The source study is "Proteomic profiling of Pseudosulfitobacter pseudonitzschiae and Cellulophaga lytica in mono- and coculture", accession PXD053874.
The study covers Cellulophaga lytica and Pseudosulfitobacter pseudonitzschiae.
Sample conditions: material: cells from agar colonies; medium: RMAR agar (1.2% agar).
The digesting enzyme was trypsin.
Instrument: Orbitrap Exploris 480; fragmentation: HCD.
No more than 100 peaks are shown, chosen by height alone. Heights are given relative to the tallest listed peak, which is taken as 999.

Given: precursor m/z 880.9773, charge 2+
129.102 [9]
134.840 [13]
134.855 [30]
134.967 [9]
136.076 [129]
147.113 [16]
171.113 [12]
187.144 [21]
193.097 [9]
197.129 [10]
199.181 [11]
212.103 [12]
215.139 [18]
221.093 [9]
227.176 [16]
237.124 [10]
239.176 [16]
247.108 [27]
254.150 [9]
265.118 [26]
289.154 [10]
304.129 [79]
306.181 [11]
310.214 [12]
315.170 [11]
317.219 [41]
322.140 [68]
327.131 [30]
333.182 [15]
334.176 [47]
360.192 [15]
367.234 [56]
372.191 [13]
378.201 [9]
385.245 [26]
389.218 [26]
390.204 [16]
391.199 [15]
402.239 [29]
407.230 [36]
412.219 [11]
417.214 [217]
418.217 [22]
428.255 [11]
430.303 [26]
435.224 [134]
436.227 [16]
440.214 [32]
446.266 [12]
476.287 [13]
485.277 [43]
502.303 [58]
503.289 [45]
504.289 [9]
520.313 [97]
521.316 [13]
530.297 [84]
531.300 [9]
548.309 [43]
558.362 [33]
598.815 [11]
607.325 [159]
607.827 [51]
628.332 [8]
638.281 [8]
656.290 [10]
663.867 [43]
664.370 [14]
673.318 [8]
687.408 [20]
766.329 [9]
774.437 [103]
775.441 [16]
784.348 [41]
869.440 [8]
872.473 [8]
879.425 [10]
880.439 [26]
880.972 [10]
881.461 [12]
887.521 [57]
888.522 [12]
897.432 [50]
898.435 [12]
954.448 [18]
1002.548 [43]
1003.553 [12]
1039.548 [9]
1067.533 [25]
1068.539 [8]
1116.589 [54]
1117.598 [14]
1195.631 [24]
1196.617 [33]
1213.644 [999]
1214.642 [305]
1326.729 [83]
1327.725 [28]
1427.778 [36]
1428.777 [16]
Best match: LGYTLPNDISEQIGLK
Conf.: secure, 99%
Formula: C79H129N19O26; Mass error: +2.5 ppm; Backbone bonds with an ion: 13 of 15; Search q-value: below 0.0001; Taxon: Cellulophaga lytica; Observed mass: 1759.940 Da; Residues the ladder does not order: L1-G2, G14-L15
Fragment assignments: 1213.644 is y11, 1214.642 is y11 isotope, 417.214 is b4-H2O, 607.325 is y11++, 435.224 is b4, 136.076 is Y immonium, 774.437 is y7, 520.313 is a5, 530.297 is b5-H2O, 1326.729 is y12, 304.129 is int. GYT-H2O, 322.140 is int. GYT, 887.521 is y8, 1116.589 is y10, 607.827 is y11++ isotope, 334.176 is b3, 548.309 is b5, 663.867 is y12++, 1002.548 is y9, 317.219 is y3, 1427.778 is y13, 407.230 is a4, 558.362 is y5, 1196.617 is y11-NH3, 440.214 is int. LPND, 327.131 is int. PND, 1327.725 is y12 isotope, 247.108 is int. YT-H2O, 430.303 is y4, 265.118 is int. YT, 1195.631 is y11-H2O, 418.217 is b4-H2O isotope, 187.144 is int. TL-CO, 687.408 is y6, 215.139 is int. TL, 436.227 is b4 isotope, 775.441 is y7 isotope, 1428.777 is y13 isotope, 147.113 is y1, 360.192 is int. YTL-H2O, 664.370 is y12++ isotope, 1117.598 is y10 isotope, 521.316 is a5 isotope, 1003.553 is y9 isotope, 212.103 is int. PN, 888.522 is y8 isotope, 171.113 is b2, 306.181 is a3, 598.815 is y11-NH3++, 656.290 is int. PNDISE, 197.129 is int. TL-H2O, 237.124 is int. YT-CO, 880.972 is precursor++, 129.102 is y1-H2O, 531.300 is b5-H2O isotope, 221.093 is int. GY, 378.201 is int. YTL, 193.097 is int. GY-CO